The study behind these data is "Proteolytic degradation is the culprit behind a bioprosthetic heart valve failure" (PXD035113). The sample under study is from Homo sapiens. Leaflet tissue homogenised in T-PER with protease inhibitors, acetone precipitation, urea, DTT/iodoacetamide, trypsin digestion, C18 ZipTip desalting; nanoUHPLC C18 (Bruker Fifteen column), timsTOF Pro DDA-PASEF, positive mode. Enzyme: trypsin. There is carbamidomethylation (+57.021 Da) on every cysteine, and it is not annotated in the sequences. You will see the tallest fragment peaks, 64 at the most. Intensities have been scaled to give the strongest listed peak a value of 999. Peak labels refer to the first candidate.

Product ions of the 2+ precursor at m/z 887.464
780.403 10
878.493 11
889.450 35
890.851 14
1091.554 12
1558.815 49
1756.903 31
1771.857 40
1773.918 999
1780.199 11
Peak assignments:
- 1773.918: precursor
- 1558.815: y14
- 1091.554: y10
Plausible peptides:
- KSPQELLCGASLISDR (confidence 60%)